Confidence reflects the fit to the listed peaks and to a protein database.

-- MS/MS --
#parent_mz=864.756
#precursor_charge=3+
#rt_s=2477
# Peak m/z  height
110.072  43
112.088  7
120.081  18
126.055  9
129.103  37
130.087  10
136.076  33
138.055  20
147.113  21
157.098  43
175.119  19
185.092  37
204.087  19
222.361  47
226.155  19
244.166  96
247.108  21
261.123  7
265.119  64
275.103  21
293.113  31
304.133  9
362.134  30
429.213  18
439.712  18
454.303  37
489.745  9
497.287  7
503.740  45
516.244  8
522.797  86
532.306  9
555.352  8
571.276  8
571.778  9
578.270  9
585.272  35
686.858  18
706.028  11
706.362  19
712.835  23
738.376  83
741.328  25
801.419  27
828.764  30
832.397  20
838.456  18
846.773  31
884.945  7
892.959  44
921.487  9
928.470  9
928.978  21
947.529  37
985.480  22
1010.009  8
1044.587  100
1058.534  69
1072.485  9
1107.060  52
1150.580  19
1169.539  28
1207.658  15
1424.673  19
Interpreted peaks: y1 +K = 147.11, y2 +P = 244.17, y4 +PL = 454.30, y5 +T = 555.35, y9 = 947.53, y10 +P = 1044.59, y10(2+) = 522.80, y11 +Y = 1207.66, y16(2+) = 892.96, y17(2+) +A = 928.47, y18(2+) +Y = 1010.01, y19(2+) +P = 1058.53, y20(2+) +P = 1107.06, y20(3+) = 738.38, y21(2+) +S = 1150.58, b2 +EY = 293.11, y1-18 = 129.10, y1-17 = 130.09, y2-18 = 226.16, b2-18 = 275.10, b3-18 = 362.13, a2 = 265.12, int SP-28 = 157.10, int SP = 185.09, int PY = 261.12, int PPYA = 429.21, int PYAPS = 516.24, int PSHQQ = 578.27, int PSHQQY = 741.33, imm(H) = 110.07, imm(Y) = 136.08
Best candidate: EYSPPYAPSHQQYPPSHATPLPK - 99%
PTMs: none
Intensity explained: 64%
From protein: Zinc finger CCCH domain-containing protein 4 (ZC3H4, Q9UPT8)
Location: 157-179
Organism: Homo sapiens
Measured neutral mass: 2591.246 Da

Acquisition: Sample organism: Homo sapiens. Recorded for this sample: material: kidney tissue; method: LC-MS/MS, Q Exactive HF. Peptides were generated by digestion with trypsin. Frag. method: HCD.